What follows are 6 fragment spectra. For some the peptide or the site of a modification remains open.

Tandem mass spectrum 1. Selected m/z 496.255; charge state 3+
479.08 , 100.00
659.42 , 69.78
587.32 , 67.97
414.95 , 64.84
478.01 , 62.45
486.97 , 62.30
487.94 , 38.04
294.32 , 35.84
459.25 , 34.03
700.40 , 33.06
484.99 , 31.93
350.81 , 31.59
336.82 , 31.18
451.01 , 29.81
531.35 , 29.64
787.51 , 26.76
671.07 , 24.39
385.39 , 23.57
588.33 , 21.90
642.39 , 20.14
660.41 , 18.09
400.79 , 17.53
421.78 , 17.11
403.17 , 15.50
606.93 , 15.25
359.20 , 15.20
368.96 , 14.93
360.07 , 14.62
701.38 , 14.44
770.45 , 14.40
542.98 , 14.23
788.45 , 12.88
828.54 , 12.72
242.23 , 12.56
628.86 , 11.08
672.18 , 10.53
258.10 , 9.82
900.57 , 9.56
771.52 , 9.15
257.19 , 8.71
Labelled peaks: 659.42 is b7 | 414.95 is y7²⁺ | 700.40 is y6 | 350.81 is y6²⁺ | 787.51 is b8 | 671.07 is b13²⁺ | 385.39 is b8-H2O²⁺ | 642.39 is b12²⁺ | 660.41 is b7 iso1 | 606.93 is b11²⁺ | 701.38 is y6 iso1 | 788.45 is b8 iso1 | 828.54 is y7 | 257.19 is y3-H2O
ID: SASKDAVKS[+27.9949]YFAGK (0.55); alternatively SAS[+27.9949]KDAVKSYFAGK (0.15); alternatively [+27.9949]-SASKDAVKSYFAGK (0.10)
The peaks do not settle the modification site.
Measured neutral mass: 1485.743 Da

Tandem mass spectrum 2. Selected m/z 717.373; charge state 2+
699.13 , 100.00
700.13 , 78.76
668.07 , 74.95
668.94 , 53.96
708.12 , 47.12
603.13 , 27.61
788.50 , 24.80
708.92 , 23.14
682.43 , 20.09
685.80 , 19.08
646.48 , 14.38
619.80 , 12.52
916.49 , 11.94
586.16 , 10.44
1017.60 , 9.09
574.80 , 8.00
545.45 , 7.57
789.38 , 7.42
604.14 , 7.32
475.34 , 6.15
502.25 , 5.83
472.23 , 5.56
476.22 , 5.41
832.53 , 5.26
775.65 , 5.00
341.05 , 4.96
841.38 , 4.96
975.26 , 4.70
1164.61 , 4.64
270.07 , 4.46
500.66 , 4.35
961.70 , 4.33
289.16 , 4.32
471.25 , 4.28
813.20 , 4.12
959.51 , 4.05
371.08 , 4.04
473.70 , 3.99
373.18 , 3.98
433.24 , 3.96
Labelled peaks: 708.12 is parent-H2O²⁺ | 788.50 is y8 | 646.48 is b5 | 545.45 is b4 | 789.38 is y8 iso1 | 832.53 is b7 | 775.65 is b6 | 289.16 is y3
ID: N[+0.9840]SRWTEGLISAAK (0.90)
Measured neutral mass: 1432.731 Da

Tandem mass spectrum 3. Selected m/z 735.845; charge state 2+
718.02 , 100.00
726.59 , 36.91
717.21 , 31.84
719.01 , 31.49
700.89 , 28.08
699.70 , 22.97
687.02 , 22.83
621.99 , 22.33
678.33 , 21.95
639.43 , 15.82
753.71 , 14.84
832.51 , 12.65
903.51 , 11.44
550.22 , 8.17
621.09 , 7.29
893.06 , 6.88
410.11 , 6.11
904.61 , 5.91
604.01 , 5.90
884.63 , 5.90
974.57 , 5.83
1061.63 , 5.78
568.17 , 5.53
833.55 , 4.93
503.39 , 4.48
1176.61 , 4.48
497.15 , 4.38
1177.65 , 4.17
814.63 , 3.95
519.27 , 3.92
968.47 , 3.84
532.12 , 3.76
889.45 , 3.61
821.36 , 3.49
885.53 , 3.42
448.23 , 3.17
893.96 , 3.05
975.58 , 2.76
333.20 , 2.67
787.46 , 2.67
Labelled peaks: 726.59 is parent-H2O²⁺ | 639.43 is b6 | 832.51 is y7 | 903.51 is y8 | 550.22 is b5-H2O | 410.11 is b3 | 904.61 is y8 iso1 | 974.57 is y9 | 1061.63 is y10 | 568.17 is b5 | 833.55 is y7 iso1 | 503.39 is y4 | 1176.61 is y11 | 497.15 is b4 | 1177.65 is y11 iso1 | 814.63 is y7-H2O | 968.47 is b9 | 821.36 is b8-H2O | 975.58 is y9 iso1
ID: [+27.9949]-EHDSAASLEQSLR (0.85)
Measured neutral mass: 1469.675 Da

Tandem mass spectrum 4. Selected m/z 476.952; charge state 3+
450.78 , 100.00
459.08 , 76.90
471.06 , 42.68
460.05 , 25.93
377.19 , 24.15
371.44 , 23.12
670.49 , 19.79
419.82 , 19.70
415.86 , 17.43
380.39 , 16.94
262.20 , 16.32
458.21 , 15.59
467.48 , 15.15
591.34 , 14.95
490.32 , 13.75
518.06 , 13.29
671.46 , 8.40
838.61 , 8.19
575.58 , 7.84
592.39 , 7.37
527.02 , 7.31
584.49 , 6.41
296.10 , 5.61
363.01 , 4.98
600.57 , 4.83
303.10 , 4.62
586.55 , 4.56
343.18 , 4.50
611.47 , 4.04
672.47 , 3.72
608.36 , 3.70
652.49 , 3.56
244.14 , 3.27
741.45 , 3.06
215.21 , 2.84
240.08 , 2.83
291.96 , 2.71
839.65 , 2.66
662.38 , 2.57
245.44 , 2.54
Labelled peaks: no assignments
ID: unidentified
Measured neutral mass: 1427.834 Da

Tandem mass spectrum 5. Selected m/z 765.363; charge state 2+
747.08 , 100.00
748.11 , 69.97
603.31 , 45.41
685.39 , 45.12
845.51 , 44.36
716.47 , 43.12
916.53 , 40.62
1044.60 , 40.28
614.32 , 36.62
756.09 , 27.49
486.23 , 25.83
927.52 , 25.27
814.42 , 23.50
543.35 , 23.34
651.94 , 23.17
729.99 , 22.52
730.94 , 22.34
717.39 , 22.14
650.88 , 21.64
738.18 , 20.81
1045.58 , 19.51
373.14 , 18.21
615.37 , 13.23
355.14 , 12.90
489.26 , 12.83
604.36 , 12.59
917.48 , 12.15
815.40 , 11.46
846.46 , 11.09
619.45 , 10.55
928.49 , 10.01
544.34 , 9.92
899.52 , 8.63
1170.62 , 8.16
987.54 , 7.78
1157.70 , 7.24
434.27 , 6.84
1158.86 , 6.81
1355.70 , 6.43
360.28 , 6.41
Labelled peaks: 603.31 is y5 | 685.39 is b7 | 845.51 is y7 | 716.47 is y6 | 916.53 is y8 | 1044.60 is y10 | 614.32 is b6 | 486.23 is b4 | 927.52 is b9 | 814.42 is b8 | 543.35 is b5 | 717.39 is y6 iso1 | 1045.58 is y10 iso1 | 373.14 is b3 | 615.37 is b6 iso1 | 355.14 is b3-H2O | 489.26 is y4 | 604.36 is y5 iso1 | 917.48 is y8 iso1 | 815.40 is b8 iso1 | 846.46 is y7 iso1 | 928.49 is b9 iso1 | 544.34 is b5 iso1 | 899.52 is y8-NH3 or a9 | 1170.62 is b11 | 987.54 is y9 | 1157.70 is y11 | 360.28 is y3
ID: [+27.9949]-ESQIGAAELNENAR (0.85)
Measured neutral mass: 1528.711 Da

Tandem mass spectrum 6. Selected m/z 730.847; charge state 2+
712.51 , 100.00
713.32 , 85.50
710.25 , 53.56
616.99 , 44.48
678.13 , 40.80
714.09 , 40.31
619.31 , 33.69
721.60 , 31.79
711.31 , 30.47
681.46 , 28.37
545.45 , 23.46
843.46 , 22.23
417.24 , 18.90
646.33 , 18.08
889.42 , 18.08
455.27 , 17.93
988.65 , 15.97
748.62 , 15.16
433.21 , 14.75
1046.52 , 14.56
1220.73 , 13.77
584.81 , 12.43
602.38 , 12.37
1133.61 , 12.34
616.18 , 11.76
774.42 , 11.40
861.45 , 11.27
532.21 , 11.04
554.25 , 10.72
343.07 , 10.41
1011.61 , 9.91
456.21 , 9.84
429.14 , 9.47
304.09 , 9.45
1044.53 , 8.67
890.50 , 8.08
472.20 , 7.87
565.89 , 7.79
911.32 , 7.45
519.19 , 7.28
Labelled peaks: 721.60 is parent-H2O²⁺ | 889.42 is y8 | 455.27 is b4-H2O | 988.65 is y9 | 433.21 is y4 | 616.18 is y11²⁺ | 774.42 is y7 | 554.25 is b5-H2O | 890.50 is y8 iso1
ID: NDDQVDDILQSAK (0.90)
Measured neutral mass: 1459.679 Da

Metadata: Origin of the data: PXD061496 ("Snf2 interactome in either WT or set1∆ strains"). Sampled organism(s): Saccharomyces cerevisiae. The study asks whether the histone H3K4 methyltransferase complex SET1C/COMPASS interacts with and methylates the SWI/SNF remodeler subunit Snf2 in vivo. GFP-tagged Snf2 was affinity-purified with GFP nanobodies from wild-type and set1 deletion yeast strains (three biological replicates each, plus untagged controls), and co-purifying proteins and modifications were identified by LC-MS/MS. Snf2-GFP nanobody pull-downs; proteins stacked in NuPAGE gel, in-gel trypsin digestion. Proteins were cut into peptides with trypsin. MS used: Orbitrap Fusion. Fragment tolerance: 0.5 m/z.